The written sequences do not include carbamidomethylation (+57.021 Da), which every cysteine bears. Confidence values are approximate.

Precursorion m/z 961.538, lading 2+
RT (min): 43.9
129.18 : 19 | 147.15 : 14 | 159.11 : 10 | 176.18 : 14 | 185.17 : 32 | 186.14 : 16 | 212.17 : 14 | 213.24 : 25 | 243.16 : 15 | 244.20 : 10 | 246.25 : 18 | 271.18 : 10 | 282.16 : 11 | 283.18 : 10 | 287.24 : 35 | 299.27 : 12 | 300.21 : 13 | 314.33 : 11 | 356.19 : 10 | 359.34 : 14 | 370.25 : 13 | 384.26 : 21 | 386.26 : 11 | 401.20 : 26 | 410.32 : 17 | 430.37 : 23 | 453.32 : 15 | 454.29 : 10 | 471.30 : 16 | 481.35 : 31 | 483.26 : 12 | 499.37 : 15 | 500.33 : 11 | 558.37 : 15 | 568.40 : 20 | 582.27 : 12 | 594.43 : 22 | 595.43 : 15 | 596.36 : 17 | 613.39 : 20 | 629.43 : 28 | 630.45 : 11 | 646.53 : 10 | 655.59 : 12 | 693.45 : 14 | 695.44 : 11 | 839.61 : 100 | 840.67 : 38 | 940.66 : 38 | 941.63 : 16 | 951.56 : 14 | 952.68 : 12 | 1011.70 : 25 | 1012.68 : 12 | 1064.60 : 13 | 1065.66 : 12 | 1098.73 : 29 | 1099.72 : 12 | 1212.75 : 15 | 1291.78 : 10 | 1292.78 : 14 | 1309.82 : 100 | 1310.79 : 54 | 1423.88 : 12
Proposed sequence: VITGQNPNSATPIAQAIVK 99%
Mods: none; Molecular formula: C84H144N24O27; Source protein: DJ-1/PfpI domain-containing protein (A0A913XRD9); Protein's organism: Exaiptasia diaphana
Fragment ions: y1 at 147.15 | y2 at 246.25 | y3 at 359.34 | y4 at 430.37 | y5 at 558.37 | y6 at 629.43 | y8 at 839.61 | y9 at 940.66 | y10 at 1011.70 | y11 at 1098.73 | y12 at 1212.75 | y13 at 1309.82 | y13++ at 655.59 | y14 at 1423.88 | b2 at 213.24 | b3 at 314.33 | b5 at 499.37 | b6 at 613.39 | y1-H2O at 129.18 | y13-H2O at 1291.78 | y13-NH3 at 1292.78 | b5-H2O at 481.35 | b6-NH3 at 596.36 | b7-NH3 at 693.45 | a2 at 185.17 | y6 isotope at 630.45 | y8 isotope at 840.67 | y9 isotope at 941.63 | y10 isotope at 1012.68 | y11 isotope at 1099.72 | y13 isotope at 1310.79

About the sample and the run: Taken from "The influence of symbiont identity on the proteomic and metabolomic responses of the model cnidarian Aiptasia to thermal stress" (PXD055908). Sample: Exaiptasia diaphana. Sample conditions: material: host tissue fraction (symbionts removed). The peptides result from digestion with trypsin. Fragmentation by HCD; spectra measured on Orbitrap Fusion Lumos. Fragment masses are of low resolution, good to about 0.5 m/z.